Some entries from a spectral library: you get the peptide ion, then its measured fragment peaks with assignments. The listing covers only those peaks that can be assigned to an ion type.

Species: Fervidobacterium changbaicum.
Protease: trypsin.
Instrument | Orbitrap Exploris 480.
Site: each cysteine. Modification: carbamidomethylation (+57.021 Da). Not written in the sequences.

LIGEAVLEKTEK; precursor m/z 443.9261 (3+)
1. '129.102','0.64' y1-H2O
2. '130.086','0.17' y1-NH3
3. '147.113','0.33' y1
4. '199.180','1.00' a2
5. '227.177','0.11' b2
6. '258.109','0.62' int. GEA
7. '258.143','0.12' y2-H2O
8. '276.158','0.11' y2
9. '357.174','0.11' int. GEAV
10. '371.189','0.13' int. IGEA
11. '377.203','0.20' y3
12. '459.267','0.19' y8 2+
13. '484.286','0.13' b5
14. '505.297','0.20' y4
15. '552.302','0.25' y10 2+
16. '634.340','0.18' y5
17. '747.420','0.71' y6
18. '846.491','0.30' y7
19. '917.525','0.35' y8
Certainty: 0.99

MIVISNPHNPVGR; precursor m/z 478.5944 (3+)
1. '158.093','0.06' y1-NH3
2. '175.119','0.34' y1
3. '217.137','1.00' a2
4. '245.133','0.22' b2
5. '340.187','0.07' y6 2+
6. '388.712','0.34' y7 2+
7. '428.263','0.22' y4
8. '489.249','0.19' y9 2+
9. '542.306','0.20' y5
10. '545.794','0.10' y10 2+
11. '679.363','0.14' y6
12. '776.417','0.41' y7
13. '977.493','0.27' y9
Certainty: 0.99

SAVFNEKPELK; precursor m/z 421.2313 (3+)
1. '120.081','0.62' immonium F
2. '129.102','0.29' y1-H2O
3. '130.086','0.13' y1-NH3
4. '131.082','1.00' a2
5. '141.066','0.02' b2-H2O
6. '143.118','0.22' int. AV-CO
7. '147.113','0.19' y1
8. '159.076','0.36' b2
9. '171.113','0.07' int. AV
10. '219.150','0.26' int. VF-CO
11. '227.102','0.07' int. PE
12. '234.125','0.02' int. FN-CO
13. '240.135','0.05' b3-H2O
14. '244.093','0.02' int. NE
15. '247.145','0.07' int. VF
16. '258.145','0.06' b3
17. '260.197','0.18' y2
18. '262.119','0.08' int. FN
19. '340.185','0.06' int. PEL
20. '371.231','0.02' y3-H2O
21. '391.161','0.04' int. FNE
22. '429.240','0.09' y7 2+
23. '468.280','0.04' y4-H2O
24. '486.293','0.33' y4
25. '494.259','0.02' y8-NH3 2+
26. '502.775','0.24' y8 2+
27. '552.308','0.10' y9 2+
28. '725.421','0.04' y6-H2O
29. '743.432','0.11' y6
30. '840.441','0.07' y7-NH3
31. '857.470','0.22' y7
32. '1004.537','0.12' y8
Certainty: 0.99

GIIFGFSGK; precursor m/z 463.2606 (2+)
1. '120.081','0.38' immonium F
2. '129.102','0.12' y1-H2O
3. '130.086','0.05' y1-NH3
4. '143.118','1.00' a2
5. '147.113','0.11' y1
6. '171.113','0.28' b2
7. '177.102','0.03' int. FG-CO
8. '186.124','0.05' y2-H2O
9. '204.134','0.19' y2
10. '205.097','0.04' int. FG
11. '233.165','0.21' int. IF-CO
12. '235.108','0.04' int. FS
13. '261.160','0.14' int. IF
14. '273.156','0.04' y3-H2O
15. '284.197','0.07' b3
16. '291.166','0.39' y3
17. '292.129','0.04' int. GFS
18. '318.181','0.06' int. IFG
19. '349.152','0.03' int. GFSG
20. '352.167','0.03' int. FGF
21. '438.236','0.11' y4
22. '477.248','0.02' y5-H2O
23. '495.255','0.47' y5
24. '624.316','0.03' y6-H2O
25. '642.324','0.64' y6
26. '755.407','0.29' y7
Certainty: 0.99